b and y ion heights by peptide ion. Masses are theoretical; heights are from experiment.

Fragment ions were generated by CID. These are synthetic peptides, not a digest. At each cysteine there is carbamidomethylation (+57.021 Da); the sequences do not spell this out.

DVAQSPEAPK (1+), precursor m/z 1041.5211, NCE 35
315.20 ... 8 "y3", 414.20 ... 1 "b4", 444.25 ... 1 "y4", 501.23 ... 25 "b5", 541.30 ... 100 "y5", 598.28 ... 2 "b6", 628.33 ... 52 "y6", 727.33 ... 10 "b7", 756.39 ... 12 "y7", 798.36 ... 41 "b8"
827.43 ... 32 "y8", 895.42 ... 2 "b9", 926.49 ... 65 "y9"

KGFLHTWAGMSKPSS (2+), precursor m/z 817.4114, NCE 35
290.13 ... 38 "y3", 333.19 ... 1 "b3", 347.17 ... 2 "y7²⁺", 418.23 ... 9 "y4", 446.28 ... 11 "b4", 471.25 ... 1 "b8²⁺", 499.76 ... 1 "b9²⁺", 505.26 ... 10 "y5", 526.25 ... 1 "y10²⁺", 565.28 ... 9 "b10²⁺"
583.34 ... 25 "b5", 594.78 ... 3 "y11²⁺", 608.80 ... 16 "b11²⁺", 636.30 ... 4 "y6", 651.32 ... 1 "y12²⁺", 672.85 ... 53 "b12²⁺", 684.38 ... 15 "b6", 693.32 ... 19 "y7", 721.37 ... 11 "b13²⁺", 724.85 ... 3 "y13²⁺"
753.36 ... 31 "y14²⁺", 764.36 ... 55 "y8", 764.89 ... 55 "b14²⁺", 870.46 ... 15 "b7", 941.50 ... 28 "b8", 950.44 ... 14 "y9", 998.52 ... 11 "b9", 1051.49 ... 21 "y10", 1129.56 ... 44 "b10", 1188.55 ... 16 "y11"
1216.59 ... 36 "b11", 1301.63 ... 4 "y12", 1344.69 ... 100 "b12", 1448.70 ... 1 "y13", 1505.72 ... 3 "y14"

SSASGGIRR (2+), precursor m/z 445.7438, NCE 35
175.07 ... 100 "b2", 175.12 ... 100 "y1", 246.11 ... 6 "b3", 251.17 ... 5 "y4²⁺", 279.68 ... 16 "y5²⁺", 323.19 ... 31 "y6²⁺", 331.22 ... 10 "y2", 333.14 ... 13 "b4", 358.69 ... 56 "b8²⁺", 358.71 ... 56 "y7²⁺"
390.16 ... 11 "b5", 402.23 ... 45 "y8²⁺", 501.33 ... 11 "y4", 558.35 ... 19 "y5", 560.27 ... 8 "b7", 645.38 ... 38 "y6", 716.37 ... 84 "b8", 716.42 ... 84 "y7", 803.45 ... 1 "y8"

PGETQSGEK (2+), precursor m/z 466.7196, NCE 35
147.11 ... 4 "y1", 155.08 ... 17 "b2", 284.12 ... 35 "b3", 333.18 ... 23 "y3", 385.17 ... 21 "b4", 389.68 ... 2 "y7²⁺", 418.19 ... 21 "y8²⁺", 420.21 ... 22 "y4", 548.27 ... 19 "y5", 600.26 ... 5 "b6"
649.32 ... 60 "y6", 778.36 ... 68 "y7", 786.33 ... 23 "b8", 835.38 ... 100 "y8"